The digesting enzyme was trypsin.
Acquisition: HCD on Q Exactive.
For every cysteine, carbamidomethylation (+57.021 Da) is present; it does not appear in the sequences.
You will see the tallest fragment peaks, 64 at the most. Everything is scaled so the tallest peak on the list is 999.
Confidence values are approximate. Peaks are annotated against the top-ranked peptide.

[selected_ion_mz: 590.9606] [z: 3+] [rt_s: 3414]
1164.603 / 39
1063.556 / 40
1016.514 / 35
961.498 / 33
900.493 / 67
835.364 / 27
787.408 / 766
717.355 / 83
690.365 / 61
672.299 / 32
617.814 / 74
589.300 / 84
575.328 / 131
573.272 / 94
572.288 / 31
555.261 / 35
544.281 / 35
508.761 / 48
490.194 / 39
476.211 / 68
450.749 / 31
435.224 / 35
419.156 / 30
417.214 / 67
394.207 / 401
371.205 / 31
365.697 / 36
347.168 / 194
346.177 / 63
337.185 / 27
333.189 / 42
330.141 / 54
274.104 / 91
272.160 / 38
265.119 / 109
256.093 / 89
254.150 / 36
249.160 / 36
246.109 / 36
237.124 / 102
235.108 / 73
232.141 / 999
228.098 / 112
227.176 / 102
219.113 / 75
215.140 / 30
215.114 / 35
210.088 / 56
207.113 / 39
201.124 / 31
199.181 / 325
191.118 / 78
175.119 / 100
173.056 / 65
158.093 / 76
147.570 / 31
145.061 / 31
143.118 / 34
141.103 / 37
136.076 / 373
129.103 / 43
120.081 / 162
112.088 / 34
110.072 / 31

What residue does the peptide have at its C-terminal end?
R, that is, arginine.

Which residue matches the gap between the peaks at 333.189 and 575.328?
Between the peaks lies a gap of 242.139, matching lysine (K) with a diglycine remnant of ubiquitin, for which the residue mass is 242.138.

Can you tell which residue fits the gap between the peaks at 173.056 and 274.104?
The observed gap, 101.048, agrees with the residue mass of threonine (T), 101.048.

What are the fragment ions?
- 175.119: y1 +R
- 232.141: y2 +G
- 333.189: y3 +T
- 575.328: y4 +K[GG]
- 787.408: y6 +PD
- 394.207: y6^2
- 900.493: y7 +I
- 450.749: y7^2
- 1063.556: y8 +Y
- 1164.603: y9 +T
- 173.056: b2 +DG
- 274.104: b3 +T
- 158.093: y1-NH3
- 215.114: y2-NH3
- 256.093: b3-H2O
- 419.156: b4-H2O
- 490.194: b5-H2O
- 145.061: a2
- 246.109: a3
- 201.124: internal VT
- 207.113: internal YA-CO
- 235.108: internal YA
- 237.124: internal TY-CO
- 254.150: internal AVT-H2O
- 265.119: internal TY
- 272.160: internal AVT
- 435.224: internal TYAV
- 112.088: immonium R-NH3
- 136.076: immonium Y

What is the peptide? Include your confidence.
{"DGTYAVTYIPDK[GG]TGR": "99%"}

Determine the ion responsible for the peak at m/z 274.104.
The peak at m/z 274.104 comes from b3, that is, the first 3 residues (DGT), charge 1+.

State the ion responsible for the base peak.
The peak at m/z 232.141 is the ion y2, which here means the last 2 residues (GR), charge 1+.

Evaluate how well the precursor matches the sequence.
The computed m/z is 590.9601; the error is therefore +0.9 ppm.